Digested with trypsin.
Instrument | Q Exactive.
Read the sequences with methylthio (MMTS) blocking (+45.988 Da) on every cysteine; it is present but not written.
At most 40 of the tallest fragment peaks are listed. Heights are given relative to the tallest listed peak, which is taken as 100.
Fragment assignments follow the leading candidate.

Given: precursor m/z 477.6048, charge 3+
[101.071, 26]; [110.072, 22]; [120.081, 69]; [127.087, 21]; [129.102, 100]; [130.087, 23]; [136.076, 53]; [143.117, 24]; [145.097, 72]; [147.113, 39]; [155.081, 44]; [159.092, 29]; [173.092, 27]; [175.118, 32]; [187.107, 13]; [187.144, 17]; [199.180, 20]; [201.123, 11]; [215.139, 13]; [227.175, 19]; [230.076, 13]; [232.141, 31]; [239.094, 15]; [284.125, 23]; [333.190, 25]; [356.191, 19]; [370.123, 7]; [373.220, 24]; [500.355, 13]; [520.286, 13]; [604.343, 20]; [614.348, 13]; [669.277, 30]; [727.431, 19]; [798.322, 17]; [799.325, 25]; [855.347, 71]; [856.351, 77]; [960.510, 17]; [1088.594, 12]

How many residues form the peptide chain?
The peptide has 13 residues.

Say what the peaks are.
mz,ion
147.113,y1
333.190,y2
604.343,y5
960.510,y8
1088.594,y9
173.092,b2
129.102,y1-H2O
130.087,y1-NH3
155.081,b2-H2O
145.097,a2
159.092,imm W

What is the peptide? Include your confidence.
1. TAGLKENLGTLWK - confident, 99%

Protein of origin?
Probable mannosyltransferase KTR7 (KTR7, P40504), residues 267 to 279.

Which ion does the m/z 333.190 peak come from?
That's y2 at m/z 333.190, in other words the last 2 residues (WK), charge 1+.

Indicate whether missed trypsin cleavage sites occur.
After K5; 1 in total.

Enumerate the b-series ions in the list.
b2.